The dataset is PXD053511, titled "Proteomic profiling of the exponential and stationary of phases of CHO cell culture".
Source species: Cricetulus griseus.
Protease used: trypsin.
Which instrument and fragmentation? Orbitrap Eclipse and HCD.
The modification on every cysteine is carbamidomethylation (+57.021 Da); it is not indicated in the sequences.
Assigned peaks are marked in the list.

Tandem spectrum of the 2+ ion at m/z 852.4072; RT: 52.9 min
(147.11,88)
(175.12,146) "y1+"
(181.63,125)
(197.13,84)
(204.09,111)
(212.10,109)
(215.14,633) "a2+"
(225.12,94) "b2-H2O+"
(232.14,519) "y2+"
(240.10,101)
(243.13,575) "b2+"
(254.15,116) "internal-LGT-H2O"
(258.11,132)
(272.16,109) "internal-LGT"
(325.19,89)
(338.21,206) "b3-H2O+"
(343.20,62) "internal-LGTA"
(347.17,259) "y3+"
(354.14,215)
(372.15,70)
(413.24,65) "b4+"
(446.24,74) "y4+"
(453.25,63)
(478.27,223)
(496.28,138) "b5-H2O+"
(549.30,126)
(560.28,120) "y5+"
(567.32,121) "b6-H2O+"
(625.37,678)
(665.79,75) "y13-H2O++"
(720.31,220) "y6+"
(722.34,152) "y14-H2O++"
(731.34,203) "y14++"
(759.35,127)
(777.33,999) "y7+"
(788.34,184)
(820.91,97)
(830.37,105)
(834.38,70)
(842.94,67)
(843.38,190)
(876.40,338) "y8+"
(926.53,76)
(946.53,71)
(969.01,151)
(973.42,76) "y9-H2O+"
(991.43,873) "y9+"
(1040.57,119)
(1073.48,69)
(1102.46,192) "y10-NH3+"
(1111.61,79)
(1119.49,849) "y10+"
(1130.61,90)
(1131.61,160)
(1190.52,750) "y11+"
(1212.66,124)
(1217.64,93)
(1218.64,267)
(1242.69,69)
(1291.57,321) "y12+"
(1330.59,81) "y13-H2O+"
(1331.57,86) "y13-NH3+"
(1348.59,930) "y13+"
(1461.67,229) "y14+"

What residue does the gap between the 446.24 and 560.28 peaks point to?
A difference of 114.04 is observed; it matches asparagine (N), residue mass 114.04.

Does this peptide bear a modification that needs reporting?
Yes. Modification list: formylation on S8.

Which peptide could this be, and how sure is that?
EILGTAQS(+27.99)VGCNVDGR
Confidence in the match: fairly high

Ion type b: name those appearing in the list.
b2 and b4.